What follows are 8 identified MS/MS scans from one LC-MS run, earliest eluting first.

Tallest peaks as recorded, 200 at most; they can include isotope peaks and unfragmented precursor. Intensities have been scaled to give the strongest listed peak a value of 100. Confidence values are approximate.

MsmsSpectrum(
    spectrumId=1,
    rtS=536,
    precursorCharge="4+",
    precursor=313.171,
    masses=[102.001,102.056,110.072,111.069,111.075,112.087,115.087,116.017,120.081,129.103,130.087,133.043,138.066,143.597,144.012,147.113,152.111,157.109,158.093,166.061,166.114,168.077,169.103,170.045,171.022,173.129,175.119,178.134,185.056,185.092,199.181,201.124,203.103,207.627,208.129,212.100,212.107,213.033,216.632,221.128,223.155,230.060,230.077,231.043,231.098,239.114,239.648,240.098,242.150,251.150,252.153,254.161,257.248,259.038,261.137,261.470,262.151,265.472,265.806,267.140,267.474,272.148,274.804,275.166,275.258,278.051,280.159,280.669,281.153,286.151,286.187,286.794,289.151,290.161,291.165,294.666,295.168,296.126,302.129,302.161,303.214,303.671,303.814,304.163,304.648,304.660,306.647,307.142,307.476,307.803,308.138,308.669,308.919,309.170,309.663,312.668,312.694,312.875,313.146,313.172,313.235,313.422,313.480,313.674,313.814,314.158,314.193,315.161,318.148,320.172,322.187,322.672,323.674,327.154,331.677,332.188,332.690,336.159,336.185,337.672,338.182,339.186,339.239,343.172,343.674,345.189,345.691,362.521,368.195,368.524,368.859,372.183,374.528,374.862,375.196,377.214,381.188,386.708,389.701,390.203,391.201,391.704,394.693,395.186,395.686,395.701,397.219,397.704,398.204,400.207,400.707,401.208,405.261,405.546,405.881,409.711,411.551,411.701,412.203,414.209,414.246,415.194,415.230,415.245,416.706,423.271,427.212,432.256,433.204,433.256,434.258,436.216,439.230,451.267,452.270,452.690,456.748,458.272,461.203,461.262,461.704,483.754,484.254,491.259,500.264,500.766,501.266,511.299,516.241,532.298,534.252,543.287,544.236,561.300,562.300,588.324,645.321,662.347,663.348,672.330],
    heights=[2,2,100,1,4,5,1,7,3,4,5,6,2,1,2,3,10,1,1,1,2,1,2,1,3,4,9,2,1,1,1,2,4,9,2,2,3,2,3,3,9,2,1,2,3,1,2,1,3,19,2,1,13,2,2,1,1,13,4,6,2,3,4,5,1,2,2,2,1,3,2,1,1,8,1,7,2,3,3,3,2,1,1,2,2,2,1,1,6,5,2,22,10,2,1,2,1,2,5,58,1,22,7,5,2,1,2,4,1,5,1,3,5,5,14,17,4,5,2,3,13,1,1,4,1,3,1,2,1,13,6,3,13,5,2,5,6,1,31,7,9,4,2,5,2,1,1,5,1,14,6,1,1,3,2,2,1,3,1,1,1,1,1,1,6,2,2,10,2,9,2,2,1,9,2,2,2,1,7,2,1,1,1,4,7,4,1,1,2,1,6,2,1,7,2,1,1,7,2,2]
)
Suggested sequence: HLSLHTEERK, 0.99
Assigned peaks: y1 (147.113), y2 (303.214), y2²⁺ (152.111), y3 (432.256), y3²⁺ (216.632), y4 (561.300), y4²⁺ (281.153), y5 (662.347), y5²⁺ (331.677), y6²⁺ (400.207), y6³⁺ (267.140), y7²⁺ (456.748), y8²⁺ (500.264), b2 (251.150), b3 (338.182), b4 (451.267), b5 (588.324), b5²⁺ (294.666), b6²⁺ (345.189), b7²⁺ (409.711), b9³⁺ (368.524), y1-H2O (129.103), y1-NH3 (130.087), y2-NH3 (286.187), y2-NH3²⁺ (143.597), y3-H2O (414.246), y3-NH3 (415.230), y3-H2O²⁺ (207.627), y4-H2O (543.287), y4-H2O²⁺ (272.148), y5-NH3 (645.321), y5-H2O²⁺ (322.672), y6-H2O²⁺ (391.201), y8-H2O²⁺ (491.259), b3-H2O (320.172), b6-H2O²⁺ (336.185), a2 (223.155), a4 (423.271), p-H2O⁴⁺ (308.669), p⁴⁺ (313.172), int LS-CO (173.129), int LS (201.124), int TE-CO (203.103), int TE (231.098), int HT (239.114), int ER (286.151), int EER (415.194), int SLHT (439.230), int TEER (516.241), imm. E (102.056), imm. H (110.072), imm. R-NH3 (112.087), imm. H M+1 (111.075), y3-H2O²⁺ M+1 (208.129), b2 M+1 (252.153), y6³⁺ M+1 (267.474), b5²⁺ M+1 (295.168), p-H2O⁴⁺ M+1 (308.919), p-H2O⁴⁺ M+2 (309.170), p⁴⁺ M+1 (313.422), p⁴⁺ M+2 (313.674), b3 M+1 (339.186), b6²⁺ M+1 (345.691), b9³⁺ M+1 (368.859), y6-H2O²⁺ M+1 (391.704), y6²⁺ M+1 (400.707), y6²⁺ M+2 (401.208), y3-H2O M+1 (415.245), b4 M+1 (452.270), y8²⁺ M+1 (500.766), y8²⁺ M+2 (501.266), y4 M+1 (562.300), y5 M+1 (663.348)

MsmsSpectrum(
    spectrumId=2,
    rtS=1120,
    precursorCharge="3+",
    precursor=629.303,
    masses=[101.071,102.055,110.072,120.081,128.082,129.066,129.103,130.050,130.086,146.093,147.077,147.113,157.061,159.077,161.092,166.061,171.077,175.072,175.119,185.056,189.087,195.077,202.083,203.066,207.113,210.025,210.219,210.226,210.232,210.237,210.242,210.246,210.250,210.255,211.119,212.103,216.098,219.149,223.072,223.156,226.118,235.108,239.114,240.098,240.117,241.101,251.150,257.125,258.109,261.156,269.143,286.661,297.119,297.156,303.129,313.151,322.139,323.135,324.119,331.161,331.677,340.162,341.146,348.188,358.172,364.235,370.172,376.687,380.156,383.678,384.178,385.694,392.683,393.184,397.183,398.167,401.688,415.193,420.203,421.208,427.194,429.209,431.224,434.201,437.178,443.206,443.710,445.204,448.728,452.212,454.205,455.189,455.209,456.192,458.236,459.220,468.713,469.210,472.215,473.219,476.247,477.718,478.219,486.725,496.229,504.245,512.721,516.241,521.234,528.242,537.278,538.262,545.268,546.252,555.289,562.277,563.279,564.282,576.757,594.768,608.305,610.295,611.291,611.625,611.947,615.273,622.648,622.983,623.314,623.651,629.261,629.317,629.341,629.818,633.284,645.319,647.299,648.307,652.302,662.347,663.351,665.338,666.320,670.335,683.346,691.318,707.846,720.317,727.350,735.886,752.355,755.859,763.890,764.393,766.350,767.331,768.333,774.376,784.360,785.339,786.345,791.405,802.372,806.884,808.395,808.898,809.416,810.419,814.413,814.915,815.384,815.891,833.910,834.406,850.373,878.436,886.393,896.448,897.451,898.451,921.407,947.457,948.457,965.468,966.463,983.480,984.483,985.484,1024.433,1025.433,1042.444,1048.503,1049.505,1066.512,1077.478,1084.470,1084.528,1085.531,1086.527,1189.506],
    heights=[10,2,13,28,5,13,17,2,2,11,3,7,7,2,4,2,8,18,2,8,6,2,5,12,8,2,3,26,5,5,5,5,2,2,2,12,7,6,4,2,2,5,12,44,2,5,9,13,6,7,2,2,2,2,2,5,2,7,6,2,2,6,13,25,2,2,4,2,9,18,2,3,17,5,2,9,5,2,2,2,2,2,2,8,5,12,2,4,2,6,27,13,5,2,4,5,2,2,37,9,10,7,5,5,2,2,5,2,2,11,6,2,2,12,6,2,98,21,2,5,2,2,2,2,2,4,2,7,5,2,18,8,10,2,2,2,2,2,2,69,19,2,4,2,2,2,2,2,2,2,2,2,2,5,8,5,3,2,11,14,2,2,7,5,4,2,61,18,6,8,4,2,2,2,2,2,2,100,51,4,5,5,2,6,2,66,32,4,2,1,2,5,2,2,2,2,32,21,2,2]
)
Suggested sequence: [+42.0106]-WSRDSKTSSFVSQSNK, 0.85
Assigned peaks: y1 (147.113), y2 (261.156), y3 (348.188), y4 (476.247), y5 (563.279), y6 (662.347), y6²⁺ (331.677), y7 (809.416), y8 (896.448), y8²⁺ (448.728), y9 (983.480), y10 (1084.528), y13²⁺ (707.846), y1-H2O (129.103), y1-NH3 (130.086), y3-NH3 (331.161), y4-H2O (458.236), y4-NH3 (459.220), y5-H2O (545.268), y5-NH3 (546.252), y6-NH3 (645.319), y7-H2O (791.405), y8-H2O (878.436), y9-H2O (965.468), y10-H2O (1066.512), int SS-CO (147.077), int SS-H2O (157.061), int TS-CO (161.092), int TS-H2O (171.077), int SS (175.072), int DS-H2O (185.056), int TS (189.087), int SN (202.083), int DS (203.066), int SF-CO (207.113), int SQ (216.098), int SF (235.108), int SQS (303.129), int SSF (322.139), int SSFV (421.208), imm. Q (101.071), imm. F (120.081), y5 M+1 (564.282), y6 M+1 (663.351), y7 M+1 (810.419), y8 M+1 (897.451), y8 M+2 (898.451), y9-H2O M+1 (966.463), y9 M+1 (984.483), y9 M+2 (985.484), y10 M+1 (1085.531), y10 M+2 (1086.527)

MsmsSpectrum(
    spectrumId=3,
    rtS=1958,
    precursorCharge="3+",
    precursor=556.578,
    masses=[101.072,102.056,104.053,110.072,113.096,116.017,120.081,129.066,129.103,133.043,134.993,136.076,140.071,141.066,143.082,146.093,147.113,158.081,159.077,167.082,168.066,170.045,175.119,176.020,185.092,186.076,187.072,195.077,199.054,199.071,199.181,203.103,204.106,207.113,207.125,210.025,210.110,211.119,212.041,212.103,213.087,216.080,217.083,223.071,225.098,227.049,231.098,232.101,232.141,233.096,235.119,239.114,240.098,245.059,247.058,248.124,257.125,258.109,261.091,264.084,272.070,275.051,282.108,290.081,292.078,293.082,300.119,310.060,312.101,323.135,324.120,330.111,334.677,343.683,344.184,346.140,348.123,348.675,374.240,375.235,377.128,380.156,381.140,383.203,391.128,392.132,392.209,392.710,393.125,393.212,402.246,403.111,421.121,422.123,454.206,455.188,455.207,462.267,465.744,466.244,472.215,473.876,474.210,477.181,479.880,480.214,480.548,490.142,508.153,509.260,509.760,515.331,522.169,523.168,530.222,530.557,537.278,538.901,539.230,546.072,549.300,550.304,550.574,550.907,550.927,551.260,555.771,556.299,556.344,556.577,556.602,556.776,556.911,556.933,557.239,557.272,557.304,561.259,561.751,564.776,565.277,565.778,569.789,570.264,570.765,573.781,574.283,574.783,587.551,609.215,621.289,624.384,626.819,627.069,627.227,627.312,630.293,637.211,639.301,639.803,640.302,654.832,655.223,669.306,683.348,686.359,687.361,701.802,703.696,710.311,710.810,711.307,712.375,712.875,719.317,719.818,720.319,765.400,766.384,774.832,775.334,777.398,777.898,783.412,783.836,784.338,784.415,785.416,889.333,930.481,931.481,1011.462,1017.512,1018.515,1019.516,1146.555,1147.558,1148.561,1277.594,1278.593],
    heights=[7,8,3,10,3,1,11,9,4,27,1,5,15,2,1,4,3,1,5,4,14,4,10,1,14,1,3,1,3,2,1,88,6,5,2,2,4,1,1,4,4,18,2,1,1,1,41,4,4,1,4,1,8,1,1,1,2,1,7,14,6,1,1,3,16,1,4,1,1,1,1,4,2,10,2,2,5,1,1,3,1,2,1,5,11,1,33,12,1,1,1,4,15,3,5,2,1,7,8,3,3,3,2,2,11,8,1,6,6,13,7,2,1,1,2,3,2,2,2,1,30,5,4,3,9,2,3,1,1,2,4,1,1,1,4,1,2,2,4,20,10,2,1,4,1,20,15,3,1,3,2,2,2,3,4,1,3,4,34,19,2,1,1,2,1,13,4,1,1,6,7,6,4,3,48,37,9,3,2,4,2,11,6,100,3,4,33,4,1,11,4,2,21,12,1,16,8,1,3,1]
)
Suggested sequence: TEC[+57.0215]MESFPHSSSLR, 0.99
Assigned peaks: y1 (175.119), y3 (375.235), y4 (462.267), y5 (549.300), y6 (686.359), y6²⁺ (343.683), y7 (783.412), y7²⁺ (392.209), y8 (930.481), y8²⁺ (465.744), y9 (1017.512), y9²⁺ (509.260), y10 (1146.555), y10²⁺ (573.781), y11 (1277.594), y11²⁺ (639.301), y12²⁺ (719.317), y12³⁺ (479.880), y13²⁺ (783.836), b2 (231.098), b3 (391.128), b4 (522.169), y6-H2O²⁺ (334.677), y7-H2O (765.400), y7-NH3 (766.384), y7-H2O²⁺ (383.203), y10-H2O²⁺ (564.776), y11-H2O²⁺ (630.293), y12-H2O²⁺ (710.311), y12-NH3²⁺ (710.810), y13-H2O²⁺ (774.832), b2-H2O (213.087), a2 (203.103), p-H2O³⁺ (550.574), p³⁺ (556.577), int ES-H2O (199.071), int PH-CO (207.125), int ES (217.083), int HS (225.098), int ME-CO (233.096), int PH (235.119), int ME (261.091), int C[+57.0215]M-CO (264.084), int EC[+57.0215]-H2O (272.070), int EC[+57.0215] (290.081), int C[+57.0215]M (292.078), int MES-H2O (330.111), int MES (348.123), int EC[+57.0215]M-H2O (403.111), int EC[+57.0215]M (421.121), int C[+57.0215]MES (508.153), imm. E (102.056), imm. M (104.053), imm. H (110.072), imm. F (120.081), imm. C(cam) (133.043), a2 M+1 (204.106), b2 M+1 (232.101), int C[+57.0215]M M+1 (293.082), y6²⁺ M+1 (344.184), b3 M+1 (392.132), y7²⁺ M+1 (392.710), y7²⁺ M+2 (393.212), int EC[+57.0215]M M+1 (422.123), y8²⁺ M+1 (466.244), y12³⁺ M+1 (480.214), y12³⁺ M+2 (480.548), y9²⁺ M+1 (509.760), y5 M+1 (550.304), p-H2O³⁺ M+1 (550.907), p³⁺ M+1 (556.911), y10-H2O²⁺ M+1 (565.277), y10-H2O²⁺ M+2 (565.778), y10²⁺ M+1 (574.283), y10²⁺ M+2 (574.783), y11²⁺ M+1 (639.803), y11²⁺ M+2 (640.302), y6 M+1 (687.361), y12-NH3²⁺ M+1 (711.307), y12²⁺ M+1 (719.818), y12²⁺ M+2 (720.319), y13-H2O²⁺ M+1 (775.334), y13²⁺ M+1 (784.338), y7 M+1 (784.415), y7 M+2 (785.416), y8 M+1 (931.481), y9 M+1 (1018.515), y9 M+2 (1019.516), y10 M+1 (1147.558), y10 M+2 (1148.561), y11 M+1 (1278.593)

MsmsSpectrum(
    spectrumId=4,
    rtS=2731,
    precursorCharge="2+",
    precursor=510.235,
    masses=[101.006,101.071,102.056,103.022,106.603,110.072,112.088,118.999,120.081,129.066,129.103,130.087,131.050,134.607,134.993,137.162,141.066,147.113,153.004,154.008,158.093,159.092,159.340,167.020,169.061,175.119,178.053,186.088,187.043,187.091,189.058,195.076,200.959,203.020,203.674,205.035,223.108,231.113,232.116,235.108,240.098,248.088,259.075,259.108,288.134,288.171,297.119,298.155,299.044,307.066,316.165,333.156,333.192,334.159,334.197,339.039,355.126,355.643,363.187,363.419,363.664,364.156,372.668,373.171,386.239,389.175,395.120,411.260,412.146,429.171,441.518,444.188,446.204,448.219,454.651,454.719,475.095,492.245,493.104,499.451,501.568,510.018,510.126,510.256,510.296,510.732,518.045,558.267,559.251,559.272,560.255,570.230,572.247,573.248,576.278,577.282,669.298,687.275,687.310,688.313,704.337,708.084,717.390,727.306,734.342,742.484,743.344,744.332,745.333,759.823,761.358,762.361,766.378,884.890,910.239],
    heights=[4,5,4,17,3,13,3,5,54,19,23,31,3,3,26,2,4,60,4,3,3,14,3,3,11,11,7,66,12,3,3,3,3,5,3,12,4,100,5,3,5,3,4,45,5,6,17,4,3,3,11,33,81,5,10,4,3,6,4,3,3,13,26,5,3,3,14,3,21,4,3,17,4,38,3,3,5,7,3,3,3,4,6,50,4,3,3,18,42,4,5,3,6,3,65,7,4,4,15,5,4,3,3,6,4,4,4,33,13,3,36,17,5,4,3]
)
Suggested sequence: [-17.0265]-QFGQQDWK, 0.99
Assigned peaks: y1 (147.113), y2 (333.192), y3 (448.219), y4 (576.278), y5 (704.337), y6 (761.358), y7²⁺ (454.719), b2 (259.108), b4 (444.188), b5 (572.247), b6 (687.275), y1-H2O (129.103), y1-NH3 (130.087), y2-NH3 (316.165), y4-H2O (558.267), y4-NH3 (559.251), y5-NH3 (687.310), y6-H2O (743.344), y6-NH3 (744.332), y6-NH3²⁺ (372.668), y7-NH3²⁺ (446.204), a2 (231.113), a3 (288.134), int GQ-CO (158.093), int GQ (186.088), int FGQ (333.156), int GQQD (429.171), imm. Q (101.071), imm. F (120.081), imm. W (159.092), int GQ M+1 (187.091), a2 M+1 (232.116), int FGQ M+1 (334.159), y2 M+1 (334.197), y6-NH3²⁺ M+1 (373.171), y4-H2O M+1 (559.272), y4-NH3 M+1 (560.255), b5 M+1 (573.248), y4 M+1 (577.282), y5-NH3 M+1 (688.313), y6-NH3 M+1 (745.333), y6 M+1 (762.361)

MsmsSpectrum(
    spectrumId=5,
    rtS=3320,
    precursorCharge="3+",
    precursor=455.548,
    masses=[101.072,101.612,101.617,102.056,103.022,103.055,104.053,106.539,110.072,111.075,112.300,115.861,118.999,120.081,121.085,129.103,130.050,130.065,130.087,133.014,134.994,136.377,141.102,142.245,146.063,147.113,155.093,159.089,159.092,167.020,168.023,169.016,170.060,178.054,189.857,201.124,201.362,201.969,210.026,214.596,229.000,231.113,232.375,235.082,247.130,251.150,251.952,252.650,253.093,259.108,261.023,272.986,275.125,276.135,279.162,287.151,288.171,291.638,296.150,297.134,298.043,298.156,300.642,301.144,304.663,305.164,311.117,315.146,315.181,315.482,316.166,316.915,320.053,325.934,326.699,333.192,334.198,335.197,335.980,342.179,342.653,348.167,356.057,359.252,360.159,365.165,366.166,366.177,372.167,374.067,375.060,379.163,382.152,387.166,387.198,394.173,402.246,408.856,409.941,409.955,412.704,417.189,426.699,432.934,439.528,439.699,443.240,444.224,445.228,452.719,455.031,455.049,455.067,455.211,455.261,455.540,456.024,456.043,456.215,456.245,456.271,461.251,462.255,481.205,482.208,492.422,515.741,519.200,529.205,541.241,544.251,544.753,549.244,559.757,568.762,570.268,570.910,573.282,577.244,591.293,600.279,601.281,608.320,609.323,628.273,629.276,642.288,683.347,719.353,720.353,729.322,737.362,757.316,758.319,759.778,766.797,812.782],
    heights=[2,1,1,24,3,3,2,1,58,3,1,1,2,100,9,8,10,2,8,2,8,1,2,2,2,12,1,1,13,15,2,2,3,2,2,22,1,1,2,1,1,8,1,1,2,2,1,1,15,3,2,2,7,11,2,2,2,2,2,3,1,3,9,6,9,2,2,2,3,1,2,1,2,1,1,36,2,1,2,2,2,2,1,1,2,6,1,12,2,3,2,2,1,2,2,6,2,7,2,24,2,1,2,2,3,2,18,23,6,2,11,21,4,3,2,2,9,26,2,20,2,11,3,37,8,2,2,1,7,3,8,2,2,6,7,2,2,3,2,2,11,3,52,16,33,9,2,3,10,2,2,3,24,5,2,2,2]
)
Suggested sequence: DIHDFEFQWK, 0.99
Assigned peaks: y1 (147.113), y2 (333.192), y3 (461.251), y4 (608.320), y4²⁺ (304.663), y5 (737.362), y8²⁺ (568.762), b3 (366.177), b4 (481.205), b5 (628.273), b6 (757.316), b6²⁺ (379.163), y1-H2O (129.103), y1-NH3 (130.087), y2-H2O (315.181), y2-NH3 (316.166), y3-H2O (443.240), y3-NH3 (444.224), y4-NH3 (591.293), y4-NH3²⁺ (296.150), y5-H2O (719.353), y8-H2O²⁺ (559.757), b3-H2O (348.167), a2 (201.124), a5 (600.279), a6 (729.322), int IH (251.150), int HD (253.093), int FQ (276.135), int QW-CO (287.151), int QW (315.146), int HDFE (529.205), imm. Q (101.072), imm. E (102.056), imm. H (110.072), imm. F (120.081), imm. W (159.092), imm. H M+1 (111.075), imm. F M+1 (121.085), y4²⁺ M+1 (305.164), y2 M+1 (334.198), y3-NH3 M+1 (445.228), y3 M+1 (462.255), b4 M+1 (482.208), a5 M+1 (601.281), y4 M+1 (609.323), b5 M+1 (629.276), y5-H2O M+1 (720.353), b6 M+1 (758.319)

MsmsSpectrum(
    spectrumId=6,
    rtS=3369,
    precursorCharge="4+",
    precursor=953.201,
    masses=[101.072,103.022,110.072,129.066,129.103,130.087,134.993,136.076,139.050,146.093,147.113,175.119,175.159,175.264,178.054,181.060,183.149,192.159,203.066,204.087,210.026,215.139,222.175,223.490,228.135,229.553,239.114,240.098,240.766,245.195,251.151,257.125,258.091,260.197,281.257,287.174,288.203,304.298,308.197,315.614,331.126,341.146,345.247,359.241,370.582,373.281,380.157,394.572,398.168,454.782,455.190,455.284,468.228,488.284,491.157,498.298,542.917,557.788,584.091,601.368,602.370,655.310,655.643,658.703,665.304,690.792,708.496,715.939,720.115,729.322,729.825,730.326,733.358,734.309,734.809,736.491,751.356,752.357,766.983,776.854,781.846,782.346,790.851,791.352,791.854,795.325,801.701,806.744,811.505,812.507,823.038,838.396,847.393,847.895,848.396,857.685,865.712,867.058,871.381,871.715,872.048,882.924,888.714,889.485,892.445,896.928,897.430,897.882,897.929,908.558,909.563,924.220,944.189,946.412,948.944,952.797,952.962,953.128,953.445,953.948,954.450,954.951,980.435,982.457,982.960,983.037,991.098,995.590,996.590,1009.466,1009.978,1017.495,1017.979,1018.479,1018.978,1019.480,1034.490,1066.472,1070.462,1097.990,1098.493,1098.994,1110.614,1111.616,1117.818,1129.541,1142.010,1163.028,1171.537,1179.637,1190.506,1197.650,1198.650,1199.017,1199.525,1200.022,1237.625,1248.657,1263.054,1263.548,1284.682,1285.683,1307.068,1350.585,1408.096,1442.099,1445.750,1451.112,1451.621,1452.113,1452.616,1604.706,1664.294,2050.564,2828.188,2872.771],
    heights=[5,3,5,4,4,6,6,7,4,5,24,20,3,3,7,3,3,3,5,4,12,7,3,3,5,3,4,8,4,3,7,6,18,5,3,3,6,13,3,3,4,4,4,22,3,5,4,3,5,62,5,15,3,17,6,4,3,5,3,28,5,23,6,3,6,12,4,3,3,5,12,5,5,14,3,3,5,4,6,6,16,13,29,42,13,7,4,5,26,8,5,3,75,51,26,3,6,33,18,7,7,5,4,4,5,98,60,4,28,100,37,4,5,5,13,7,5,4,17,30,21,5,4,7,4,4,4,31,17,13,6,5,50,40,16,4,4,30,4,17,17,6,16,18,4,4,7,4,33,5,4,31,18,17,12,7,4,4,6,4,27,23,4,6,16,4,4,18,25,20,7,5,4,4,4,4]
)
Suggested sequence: HLNGEEDAGGREDSILVNGAC[+57.0215]SDQSSDSPPILEAIR isolated at M+1, 0.90
Assigned peaks: y1 (175.119), y2 (288.203), y3 (359.241), y4 (488.284), y5 (601.368), y7 (811.505), y8 (908.558), y8²⁺ (454.782), y9 (995.590), y9²⁺ (498.298), y10 (1110.614), y11 (1197.650), y12 (1284.682), b2 (251.151), b7 (795.325), b7²⁺ (398.168), b13²⁺ (690.792), b14²⁺ (734.309), b15²⁺ (790.851), b16²⁺ (847.393), b17²⁺ (896.928), b19²⁺ (982.457), b19³⁺ (655.310), b20²⁺ (1017.979), b21²⁺ (1097.990), b23²⁺ (1199.017), b24²⁺ (1263.054), b25³⁺ (871.381), b28²⁺ (1451.112), b31²⁺ (1604.706), y11-H2O (1179.637), b15-H2O²⁺ (781.846), b20-NH3²⁺ (1009.466), b23-NH3²⁺ (1190.506), b28-H2O²⁺ (1442.099), int AG (129.066), int DS (203.066), int LN (228.135), int PPI (308.197), int SDQ (331.126), int C[+57.0215]SDQ (491.157), imm. Q (101.072), imm. H (110.072), y8²⁺ M+1 (455.284), y5 M+1 (602.370), b19³⁺ M+1 (655.643), b14²⁺ M+1 (734.809), b15-H2O²⁺ M+1 (782.346), b15²⁺ M+1 (791.352), b15²⁺ M+2 (791.854), y7 M+1 (812.507), b16²⁺ M+1 (847.895), b16²⁺ M+2 (848.396), b25³⁺ M+1 (871.715), b25³⁺ M+2 (872.048), b17²⁺ M+1 (897.430), b17²⁺ M+2 (897.929), y8 M+1 (909.563), b19²⁺ M+1 (982.960), y9 M+1 (996.590), b20²⁺ M+1 (1018.479), b20²⁺ M+2 (1018.978), b20²⁺ M+3 (1019.480), b21²⁺ M+1 (1098.493), b21²⁺ M+2 (1098.994), y10 M+1 (1111.616), y11 M+1 (1198.650), b23²⁺ M+1 (1199.525), b23²⁺ M+2 (1200.022), b24²⁺ M+1 (1263.548), y12 M+1 (1285.683), b28²⁺ M+1 (1451.621), b28²⁺ M+2 (1452.113), b28²⁺ M+3 (1452.616)

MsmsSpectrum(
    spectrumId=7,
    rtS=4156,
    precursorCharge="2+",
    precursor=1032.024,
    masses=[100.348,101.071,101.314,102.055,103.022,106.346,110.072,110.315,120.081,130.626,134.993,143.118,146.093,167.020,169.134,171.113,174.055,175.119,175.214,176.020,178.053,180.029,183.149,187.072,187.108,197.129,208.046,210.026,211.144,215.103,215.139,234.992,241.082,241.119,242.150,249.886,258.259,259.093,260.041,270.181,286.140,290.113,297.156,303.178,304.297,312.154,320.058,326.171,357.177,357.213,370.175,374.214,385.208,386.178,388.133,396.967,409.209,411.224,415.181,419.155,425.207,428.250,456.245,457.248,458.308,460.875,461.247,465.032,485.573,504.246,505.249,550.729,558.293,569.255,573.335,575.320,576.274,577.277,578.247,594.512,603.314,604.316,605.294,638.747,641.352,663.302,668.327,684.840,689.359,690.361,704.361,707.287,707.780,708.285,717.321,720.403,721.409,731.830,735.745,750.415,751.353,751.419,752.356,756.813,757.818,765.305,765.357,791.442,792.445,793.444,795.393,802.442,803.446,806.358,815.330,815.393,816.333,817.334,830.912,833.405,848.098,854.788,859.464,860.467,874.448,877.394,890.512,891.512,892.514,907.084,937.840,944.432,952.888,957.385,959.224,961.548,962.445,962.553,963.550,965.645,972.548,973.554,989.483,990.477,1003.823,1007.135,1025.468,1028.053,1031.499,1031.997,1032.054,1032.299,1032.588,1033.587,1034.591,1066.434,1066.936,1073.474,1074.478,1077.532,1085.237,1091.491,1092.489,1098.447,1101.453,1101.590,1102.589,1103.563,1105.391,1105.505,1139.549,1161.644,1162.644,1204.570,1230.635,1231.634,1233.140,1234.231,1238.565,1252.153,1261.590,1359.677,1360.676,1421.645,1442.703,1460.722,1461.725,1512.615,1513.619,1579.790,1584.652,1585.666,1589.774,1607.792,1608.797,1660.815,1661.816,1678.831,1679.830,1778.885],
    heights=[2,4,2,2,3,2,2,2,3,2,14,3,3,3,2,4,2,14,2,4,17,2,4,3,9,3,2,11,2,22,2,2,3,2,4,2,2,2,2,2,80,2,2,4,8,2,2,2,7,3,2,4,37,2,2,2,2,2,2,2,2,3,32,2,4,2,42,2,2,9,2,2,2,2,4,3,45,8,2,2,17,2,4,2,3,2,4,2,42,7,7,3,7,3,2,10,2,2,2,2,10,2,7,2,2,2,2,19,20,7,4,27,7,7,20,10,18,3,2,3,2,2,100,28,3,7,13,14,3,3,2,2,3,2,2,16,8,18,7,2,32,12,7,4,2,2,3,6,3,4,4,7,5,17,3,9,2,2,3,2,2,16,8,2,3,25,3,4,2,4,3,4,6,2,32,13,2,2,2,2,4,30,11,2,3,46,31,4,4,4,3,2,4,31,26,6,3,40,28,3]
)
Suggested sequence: DVAVAFTEEELGLLDSAQR, 0.99
Assigned peaks: y1 (175.119), y2 (303.178), y3 (374.214), y4 (461.247), y5 (576.274), y6 (689.359), y7 (802.442), y8 (859.464), y9 (972.548), y10 (1101.590), y11 (1230.635), y12 (1359.677), y13 (1460.722), y14 (1607.792), y15 (1678.831), b2 (215.103), b3 (286.140), b4 (385.208), b5 (456.245), b6 (603.314), b7 (704.361), b8 (833.405), b9 (962.445), b10 (1091.491), b11 (1204.570), b12 (1261.590), y13-H2O (1442.703), y14-H2O (1589.774), y14-H2O²⁺ (795.393), y15-H2O (1660.815), y15-H2O²⁺ (830.912), b8-H2O (815.393), b9-H2O (944.432), b10-H2O (1073.474), a2 (187.108), a4 (357.213), a5 (428.250), a6 (575.320), int VA-CO (143.118), int VA (171.113), int EE-H2O (241.082), int AVA (242.150), int EE (259.093), int VAV (270.181), int EEE (388.133), imm. Q (101.071), imm. E (102.055), imm. F (120.081), b5 M+1 (457.248), y5 M+1 (577.277), b6 M+1 (604.316), y6 M+1 (690.361), y7 M+1 (803.446), y8 M+1 (860.467), y9 M+1 (973.554), b10-H2O M+1 (1074.478), b10 M+1 (1092.489), y10 M+1 (1102.589), y11 M+1 (1231.634), y12 M+1 (1360.676), y13 M+1 (1461.725), y14 M+1 (1608.797), y15-H2O M+1 (1661.816), y15 M+1 (1679.830)

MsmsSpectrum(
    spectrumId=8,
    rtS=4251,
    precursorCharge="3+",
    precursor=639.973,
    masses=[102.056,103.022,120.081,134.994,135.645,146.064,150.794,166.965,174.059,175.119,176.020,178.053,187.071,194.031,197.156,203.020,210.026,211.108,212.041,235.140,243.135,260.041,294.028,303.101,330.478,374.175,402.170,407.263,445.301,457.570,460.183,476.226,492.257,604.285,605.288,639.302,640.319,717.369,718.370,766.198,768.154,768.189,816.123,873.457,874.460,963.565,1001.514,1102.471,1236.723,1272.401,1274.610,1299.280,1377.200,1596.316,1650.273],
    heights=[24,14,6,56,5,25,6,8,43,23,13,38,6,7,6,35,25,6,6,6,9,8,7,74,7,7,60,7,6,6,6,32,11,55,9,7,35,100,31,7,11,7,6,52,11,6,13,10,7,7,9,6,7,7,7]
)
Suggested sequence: [+42.0106]-MEVLESGEQGVLQWDR, 0.99
Assigned peaks: y1 (175.119), y3 (476.226), y4 (604.285), y5 (717.369), y7 (873.457), y8 (1001.514), y11 (1274.610), b1 (174.059), b2 (303.101), b3 (402.170), b10 (1102.471), y8-H2O²⁺ (492.257), a1 (146.064), a3 (374.175), int GE (187.071), int LE (243.135), imm. E (102.056), y4 M+1 (605.288), y5 M+1 (718.370), y7 M+1 (874.460)

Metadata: Origin (species): Homo sapiens. Sample details: strain: U2OS; material: cells; method: Q Exactive HF; fraction: F2. Protease: trypsin. The peptide ions were fragmented by HCD.